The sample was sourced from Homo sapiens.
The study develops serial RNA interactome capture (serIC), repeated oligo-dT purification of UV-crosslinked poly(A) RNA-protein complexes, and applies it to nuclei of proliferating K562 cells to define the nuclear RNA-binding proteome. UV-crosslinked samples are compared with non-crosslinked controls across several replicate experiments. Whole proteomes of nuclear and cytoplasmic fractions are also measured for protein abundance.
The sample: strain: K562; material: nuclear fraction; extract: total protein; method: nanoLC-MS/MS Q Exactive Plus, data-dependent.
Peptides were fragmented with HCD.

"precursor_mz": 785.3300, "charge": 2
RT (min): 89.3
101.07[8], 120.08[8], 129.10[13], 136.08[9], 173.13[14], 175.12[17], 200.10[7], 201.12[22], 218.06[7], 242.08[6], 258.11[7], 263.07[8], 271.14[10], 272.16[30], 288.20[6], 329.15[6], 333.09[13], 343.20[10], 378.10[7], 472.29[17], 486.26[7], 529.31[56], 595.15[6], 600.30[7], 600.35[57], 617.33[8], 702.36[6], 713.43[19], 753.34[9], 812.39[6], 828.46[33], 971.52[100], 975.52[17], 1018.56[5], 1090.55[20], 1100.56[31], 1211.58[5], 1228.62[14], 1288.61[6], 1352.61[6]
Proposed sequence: GC(+57.02)DM(+15.99)DFDIAGPSIR [90%]
PTMs: carbamidomethylation on C2 and oxidation on M4; Monoisotopic mass: 1568.6599 Da; Error: -9.2 ppm; Share of listed intensity explained: 53%; Bonds covered: 11 of 13; Precursor neutral mass: 1568.645 Da
Fragment matches: 175.12 (y1); 288.20 (y2); 472.29 (y4); 529.31 (y5); 600.35 (y6); 713.43 (y7); 828.46 (y8); 975.52 (y9); 1090.55 (y10); 1352.61 (y12); 218.06 (b2); 333.09 (b3); 595.15 (b5); 753.34 (parent-CH4SO²⁺); 173.13 (int SI-CO); 201.12 (int SI); 263.07 (int DM(+15.99)); 378.10 (int DM(+15.99)D); 120.08 (immonium F)